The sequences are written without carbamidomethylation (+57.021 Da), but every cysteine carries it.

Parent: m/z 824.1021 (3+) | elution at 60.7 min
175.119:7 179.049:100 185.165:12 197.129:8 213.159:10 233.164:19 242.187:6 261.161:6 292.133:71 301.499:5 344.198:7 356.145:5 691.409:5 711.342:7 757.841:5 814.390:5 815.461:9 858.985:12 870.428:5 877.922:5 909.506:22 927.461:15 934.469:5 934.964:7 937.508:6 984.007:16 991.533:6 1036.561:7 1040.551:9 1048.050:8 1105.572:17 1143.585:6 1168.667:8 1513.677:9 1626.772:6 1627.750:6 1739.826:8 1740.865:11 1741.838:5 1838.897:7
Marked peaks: y1 175.119; a2 233.164; b2 261.161; y13(2+) 691.409; y15(2+) 815.461; y16(2+) 858.985; y17(2+) 909.506; y19(2+) 1048.050; y20(2+) 1105.572; y11 1168.667
Best candidate: LFDNYTSFTGRPAALFAQPVVR (0.90)
Modifications: none
Calculated mass: 2469.2805 Da
Mass error: +1.6 ppm
Bonds covered: 8 of 21
From protein: Amino acid deaminase/aldolase (OGH68_06695, A0ABY6I2H6)
Location: 276-297
Neutral mass: 2469.284 Da
Order not shown by the fragments: L1-F2, N4-Y5, F8-T9, G10-R11, P12-V21

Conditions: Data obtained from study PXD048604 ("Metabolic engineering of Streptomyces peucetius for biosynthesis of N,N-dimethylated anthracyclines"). Derived from Streptomyces peucetius subsp. caesius. Protease used: trypsin. MS/MS on Q Exactive HF, fragmentation by HCD.